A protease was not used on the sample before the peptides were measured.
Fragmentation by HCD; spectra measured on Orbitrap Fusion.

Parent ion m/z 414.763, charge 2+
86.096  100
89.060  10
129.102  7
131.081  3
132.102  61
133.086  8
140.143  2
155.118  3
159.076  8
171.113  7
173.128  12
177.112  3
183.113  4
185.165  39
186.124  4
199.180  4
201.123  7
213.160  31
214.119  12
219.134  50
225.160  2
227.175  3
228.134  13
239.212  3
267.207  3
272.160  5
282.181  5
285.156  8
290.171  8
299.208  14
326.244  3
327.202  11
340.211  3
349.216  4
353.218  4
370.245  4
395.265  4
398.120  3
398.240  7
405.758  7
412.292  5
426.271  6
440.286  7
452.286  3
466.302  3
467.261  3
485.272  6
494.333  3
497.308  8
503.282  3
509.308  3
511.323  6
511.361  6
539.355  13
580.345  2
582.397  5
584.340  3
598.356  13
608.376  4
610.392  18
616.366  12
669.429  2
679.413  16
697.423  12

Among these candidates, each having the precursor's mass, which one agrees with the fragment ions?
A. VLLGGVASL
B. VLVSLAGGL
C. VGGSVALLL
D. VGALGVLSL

Choice A, VLLGGVASL.

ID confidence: 98%
Peak assignments: 86.096 (Imm-L/I); 131.081 (int. AS-CO); 132.102 (y1); 159.076 (int. AS); 171.113 (int. LG); 185.165 (a2); 199.180 (int. LL-CO); 201.123 (y2-H2O); 213.160 (b2); 214.119 (int. GGV); 219.134 (y2); 227.175 (int. LL); 228.134 (int. LGG); 272.160 (y3-H2O); 285.156 (int. GGVA); 290.171 (y3); 326.244 (b3); 327.202 (int. LGGV); 405.758 (precursor-H2O(2+)); 412.292 (a5); 440.286 (b5); 485.272 (y6-H2O); 503.282 (y6); 511.361 (a6); 539.355 (b6); 582.397 (a7); 598.356 (y7-H2O); 610.392 (b7); 616.366 (y7); 669.429 (a8); 679.413 (b8-H2O); 697.423 (b8)